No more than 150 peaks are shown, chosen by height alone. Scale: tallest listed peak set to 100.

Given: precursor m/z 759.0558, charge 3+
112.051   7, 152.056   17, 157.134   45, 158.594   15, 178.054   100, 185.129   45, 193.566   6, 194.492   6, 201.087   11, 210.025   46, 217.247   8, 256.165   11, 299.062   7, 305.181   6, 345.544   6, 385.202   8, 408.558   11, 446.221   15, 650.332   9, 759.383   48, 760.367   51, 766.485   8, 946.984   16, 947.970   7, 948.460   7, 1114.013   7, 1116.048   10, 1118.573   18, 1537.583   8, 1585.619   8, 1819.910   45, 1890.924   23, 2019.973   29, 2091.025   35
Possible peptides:
* ALAEAGC[Carbamidomethyl]SAVKVGIGPGSIC[Carbamidomethyl]TTR	good
Mods: carbamidomethylation on C7 and carbamidomethylation on C20 | Formula: C94H163N29O32S2 | Mass error: -0.2 ppm | Share of listed intensity explained: 43% | Backbone bonds with an ion: 8 of 22 | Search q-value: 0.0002 | Taxon: Escherichia coli | Precursor neutral mass: 2274.146 Da | Residues the ladder does not order: A1-L2, G6-V12, G13-I14, P16-S18, I19-R23
Ions assigned:
y5+: 650.332
y8++: 446.221
y9+: 948.460
y11+: 1118.573
y18+: 1819.910
y19+: 1890.924
y20+: 2019.973
y21+: 2091.025
b2+: 185.129
b3+: 256.165
b4+: 385.202
a2+: 157.134
internal AE: 201.087

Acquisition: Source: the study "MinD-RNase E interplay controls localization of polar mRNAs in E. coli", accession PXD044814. Organism(s): Escherichia coli. Conditions of this sample: strain: chi1488 (minicell-producing); material: minicells (cell poles); extract: anti-GFP pull-down of MS2-GFP-bound RNA, on-bead tryptic digest. The digest was prepared with trypsin. The measurements were made on Q Exactive Plus. These are deconvoluted peaks, so an ion of higher charge, the precursor included, can appear at its 1+ m/z.